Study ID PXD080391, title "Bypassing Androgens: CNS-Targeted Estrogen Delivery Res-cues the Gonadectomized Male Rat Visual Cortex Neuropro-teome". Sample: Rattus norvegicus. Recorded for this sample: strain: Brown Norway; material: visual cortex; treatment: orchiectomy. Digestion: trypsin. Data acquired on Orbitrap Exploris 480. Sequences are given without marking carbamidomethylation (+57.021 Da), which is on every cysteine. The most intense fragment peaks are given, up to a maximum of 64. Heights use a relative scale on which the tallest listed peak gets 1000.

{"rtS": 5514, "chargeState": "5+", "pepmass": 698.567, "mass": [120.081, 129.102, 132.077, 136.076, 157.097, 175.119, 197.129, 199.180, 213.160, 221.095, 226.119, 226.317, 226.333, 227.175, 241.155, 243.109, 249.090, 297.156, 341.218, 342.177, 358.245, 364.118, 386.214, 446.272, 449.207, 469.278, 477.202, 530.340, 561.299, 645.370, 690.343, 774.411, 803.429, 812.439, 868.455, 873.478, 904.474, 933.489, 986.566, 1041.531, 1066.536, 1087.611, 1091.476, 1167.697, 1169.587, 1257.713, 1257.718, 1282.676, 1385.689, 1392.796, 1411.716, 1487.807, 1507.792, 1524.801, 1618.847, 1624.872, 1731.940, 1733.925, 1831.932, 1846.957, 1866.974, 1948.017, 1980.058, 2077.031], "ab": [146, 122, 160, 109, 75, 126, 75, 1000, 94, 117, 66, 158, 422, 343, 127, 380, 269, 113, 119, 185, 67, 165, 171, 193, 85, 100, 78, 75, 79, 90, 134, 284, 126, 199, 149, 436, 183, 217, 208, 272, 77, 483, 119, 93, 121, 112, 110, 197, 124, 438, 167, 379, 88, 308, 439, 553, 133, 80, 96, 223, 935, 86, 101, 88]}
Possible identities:
#1 MGFAEEAPYDAIHVGAAAPVVPQALIDQLKPGGR: 0.60
Matched peaks: {"175.119": "y1 +R", "386.214": "y4 +PGG", "1167.697": "y11", "1392.796": "y13 +PQ", "120.081": "immonium F", "136.076": "immonium Y"}
Probably mixed in: M(ox)TDIMTEGITIVEDINKR (3+), giving b2 249.090, b3 364.118, b4 477.202, y4 530.340, y5 645.370, y6 774.411, y7 873.478, y8 986.566, y9 1087.611, y11 1257.718, y13 1487.807, y14 1618.847, y15 1731.940, y16 1846.957, y17 1948.017